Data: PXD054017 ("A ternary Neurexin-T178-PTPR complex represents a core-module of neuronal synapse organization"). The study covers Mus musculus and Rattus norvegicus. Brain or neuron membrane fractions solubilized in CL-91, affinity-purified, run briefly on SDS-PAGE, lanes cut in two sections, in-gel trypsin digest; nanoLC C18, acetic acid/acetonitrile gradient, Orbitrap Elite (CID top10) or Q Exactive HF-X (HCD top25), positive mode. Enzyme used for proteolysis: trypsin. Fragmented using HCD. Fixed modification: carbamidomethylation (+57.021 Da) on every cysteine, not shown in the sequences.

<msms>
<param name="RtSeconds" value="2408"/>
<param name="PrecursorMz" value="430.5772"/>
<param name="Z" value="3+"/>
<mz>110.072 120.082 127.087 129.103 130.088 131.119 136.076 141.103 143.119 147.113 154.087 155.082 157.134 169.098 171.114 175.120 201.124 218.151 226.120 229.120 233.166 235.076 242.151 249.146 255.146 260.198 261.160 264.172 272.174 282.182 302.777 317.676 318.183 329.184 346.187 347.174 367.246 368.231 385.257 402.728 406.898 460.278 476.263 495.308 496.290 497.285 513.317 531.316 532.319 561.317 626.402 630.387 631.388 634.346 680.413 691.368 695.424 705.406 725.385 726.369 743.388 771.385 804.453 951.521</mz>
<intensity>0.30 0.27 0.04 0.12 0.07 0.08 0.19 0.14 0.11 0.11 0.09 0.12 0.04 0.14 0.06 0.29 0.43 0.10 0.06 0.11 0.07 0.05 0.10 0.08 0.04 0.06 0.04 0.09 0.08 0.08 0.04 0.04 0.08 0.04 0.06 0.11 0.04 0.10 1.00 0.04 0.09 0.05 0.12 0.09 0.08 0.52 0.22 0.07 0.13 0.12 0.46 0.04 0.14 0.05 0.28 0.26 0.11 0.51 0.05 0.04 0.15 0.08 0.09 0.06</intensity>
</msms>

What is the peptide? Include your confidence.
APGIFLGHPQPR, probability 99%

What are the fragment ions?
110.072 H immonium
120.082 F immonium
141.103 a2
169.098 b2
175.120 y1
226.120 b3
249.146 y4++
255.146 y2-NH3
272.174 y2
317.676 y5++
318.183 internal GIF
346.187 y6++
402.728 y7++
406.898 y11+++
476.263 y8++
497.285 y4
561.317 y10++
634.346 y5
691.368 y6
804.453 y7
951.521 y8